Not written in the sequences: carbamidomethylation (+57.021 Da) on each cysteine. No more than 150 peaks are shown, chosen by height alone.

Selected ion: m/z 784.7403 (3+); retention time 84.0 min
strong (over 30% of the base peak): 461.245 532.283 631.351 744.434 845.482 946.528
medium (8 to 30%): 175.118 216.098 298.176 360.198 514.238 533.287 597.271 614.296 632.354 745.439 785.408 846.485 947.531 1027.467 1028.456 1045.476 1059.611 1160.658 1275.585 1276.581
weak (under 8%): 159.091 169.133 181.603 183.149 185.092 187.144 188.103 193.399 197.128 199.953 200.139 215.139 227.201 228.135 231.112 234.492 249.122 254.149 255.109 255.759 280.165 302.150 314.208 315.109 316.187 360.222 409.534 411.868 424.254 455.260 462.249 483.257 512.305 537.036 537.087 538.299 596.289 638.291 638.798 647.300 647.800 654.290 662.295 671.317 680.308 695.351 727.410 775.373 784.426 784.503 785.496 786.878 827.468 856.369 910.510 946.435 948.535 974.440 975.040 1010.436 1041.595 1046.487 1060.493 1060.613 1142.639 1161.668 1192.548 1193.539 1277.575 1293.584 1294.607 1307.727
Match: NTGPLMGMATAFTLTTLVATNAR
Assignment confidence: very high
Competing matches: n/a
Modified residues: none; Chemical formula: C101H170N28O32S2; Explained intensity: 79%; Cleavages seen: 16 of 22; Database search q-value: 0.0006; Protein: NADH dehydrogenase [ubiquinone] 1 alpha subcomplex subunit 11 (ND-B14.7, Q7JYH3); Taxon: Drosophila melanogaster; Peptide ends: one end was not made by the enzyme
Peak annotations:
175.118: y1
360.198: y3
461.245: y4
532.283: y5
631.351: y6
744.434: y7
845.482: y8
946.528: y9
1059.611: y10
1160.658: y11
1307.727: y12
216.098: b2
483.257: b5
614.296: b6
671.317: b7
974.440: b10
1045.476: b11
1192.548: b12
1293.584: b13
727.410: y7-NH3
827.468: y8-H2O
1041.595: y10-H2O
255.109: b3-H2O
596.289: b6-H2O
597.271: b6-NH3
654.290: b7-NH3
856.369: b9-NH3
1027.467: b11-H2O
1028.456: b11-NH3
1275.585: b13-H2O
188.103: a2
455.260: a5
187.144: internal TL-CO
197.128: internal TL-H2O
215.139: internal TL
231.112: internal FT-H2O
249.122: internal FT
298.176: internal TLT-H2O
302.150: internal LMG
314.208: internal TLV
316.187: internal TLT
462.249: y4 M+1
533.287: y5 M+1
632.354: y6 M+1
745.439: y7 M+1
846.485: y8 M+1
947.531: y9 M+1
948.535: y9 M+2
1046.487: b11 M+1
1060.613: y10 M+1
1161.668: y11 M+1
1276.581: b13-H2O M+1
1277.575: b13-H2O M+2

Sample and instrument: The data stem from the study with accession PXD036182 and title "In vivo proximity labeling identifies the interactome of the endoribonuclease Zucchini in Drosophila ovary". The sample was sourced from Drosophila melanogaster. The sample: material: ovary; extract: streptavidin-enriched biotinylated peptides. The peptides result from digestion with trypsin. For these measurements the instrument was Orbitrap Eclipse and fragmentation was done by HCD.